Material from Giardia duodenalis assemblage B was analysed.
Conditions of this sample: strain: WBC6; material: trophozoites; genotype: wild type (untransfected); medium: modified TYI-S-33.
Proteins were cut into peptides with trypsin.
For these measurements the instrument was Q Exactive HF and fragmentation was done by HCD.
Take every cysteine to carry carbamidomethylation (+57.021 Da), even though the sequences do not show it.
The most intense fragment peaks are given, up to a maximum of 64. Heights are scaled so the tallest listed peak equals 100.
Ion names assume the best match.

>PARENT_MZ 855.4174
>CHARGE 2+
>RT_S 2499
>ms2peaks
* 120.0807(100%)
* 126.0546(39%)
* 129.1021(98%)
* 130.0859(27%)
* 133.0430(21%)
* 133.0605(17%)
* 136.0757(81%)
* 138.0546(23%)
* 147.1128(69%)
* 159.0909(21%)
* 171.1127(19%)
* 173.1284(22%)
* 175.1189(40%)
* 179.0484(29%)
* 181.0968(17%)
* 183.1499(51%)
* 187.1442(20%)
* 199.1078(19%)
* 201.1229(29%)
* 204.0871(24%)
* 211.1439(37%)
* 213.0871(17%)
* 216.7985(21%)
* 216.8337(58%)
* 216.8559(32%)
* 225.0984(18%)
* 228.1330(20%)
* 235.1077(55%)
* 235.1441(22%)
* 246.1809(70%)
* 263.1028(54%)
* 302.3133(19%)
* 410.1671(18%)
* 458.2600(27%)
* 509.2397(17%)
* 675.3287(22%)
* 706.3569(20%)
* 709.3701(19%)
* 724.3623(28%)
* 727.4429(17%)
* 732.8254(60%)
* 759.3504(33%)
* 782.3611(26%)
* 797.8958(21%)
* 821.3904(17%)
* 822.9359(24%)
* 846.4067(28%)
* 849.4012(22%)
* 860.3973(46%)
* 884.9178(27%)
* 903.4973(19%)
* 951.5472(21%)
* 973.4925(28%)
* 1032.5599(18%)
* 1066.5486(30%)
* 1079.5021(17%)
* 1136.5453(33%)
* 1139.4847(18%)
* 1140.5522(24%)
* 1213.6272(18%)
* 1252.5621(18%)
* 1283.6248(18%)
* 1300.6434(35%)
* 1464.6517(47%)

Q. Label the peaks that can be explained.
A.
mz,ion
120.0807,immonium F
129.1021,y1-H2O
130.0859,y1-NH3
147.1128,y1
183.1499,internal-LP-CO
211.1439,internal-LP
213.0871,internal-PD
225.0984,internal-SH
235.1077,a2
246.1809,y2
263.1028,b2
410.1671,b3
458.2600,y4
675.3287,b11++
724.3623,y12++
727.4429,y6
732.8254,b12++
782.3611,b13++
797.8958,y13++
846.4067,p-H2O++
951.5472,y8
1066.5486,y9
1139.4847,b9
1213.6272,y10
1252.5621,b10
1283.6248,y11-NH3
1300.6434,y11
1464.6517,b12

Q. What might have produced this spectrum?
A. DFFSFDSHRLPDVK 99%